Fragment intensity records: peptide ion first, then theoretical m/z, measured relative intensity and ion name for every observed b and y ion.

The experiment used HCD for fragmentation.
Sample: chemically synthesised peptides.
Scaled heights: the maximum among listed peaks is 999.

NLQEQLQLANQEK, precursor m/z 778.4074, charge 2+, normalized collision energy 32
147.1128 180 y1
228.1343 545 b2
276.1554 205 y2
356.1928 670 b3
404.2140 210 y3
472.2640 10 y8++
485.2354 276 b4
518.2569 838 y4
589.2940 999 y5
613.2940 112 b5
664.8439 18 y11++
702.3781 902 y6
726.3781 159 b6
830.4366 628 y7
854.4366 31 b7
943.5208 649 y8
967.5208 20 b8
1038.5579 22 b9
1071.5793 408 y9
1152.6007 10 b10
1200.6219 618 y10
1328.6804 242 y11

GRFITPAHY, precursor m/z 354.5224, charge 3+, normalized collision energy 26
182.0812 176 y1
214.1299 169 b2
244.1186 313 y4++
288.1686 425 b5++
294.6425 25 y5++
319.1401 561 y2
361.1983 328 b3
390.1772 174 y3
474.2823 825 b4
487.2299 999 y4
575.3300 99 b5
588.2776 118 y5

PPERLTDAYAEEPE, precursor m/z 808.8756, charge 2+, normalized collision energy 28
148.0604 47 y1
195.1128 2 b2
245.1132 999 y2
324.1554 5 b3
374.1558 30 y3
405.2112 11 b7++
440.7298 18 b8++
480.2565 7 b4
503.1984 7 y4
522.2615 42 b9++
557.7800 69 b10++
574.2355 6 y5
593.3406 6 b5
622.3013 177 b11++
686.8226 317 b12++
694.3882 10 b6
735.3490 33 b13++
737.2988 3 y6
760.3492 4 y13++
880.4523 28 b8
1043.5156 49 b9
1114.5527 45 b10
1243.5953 87 b11
1293.5957 1 y11
1372.6379 309 b12
1422.6383 1 y12
1519.6910 8 y13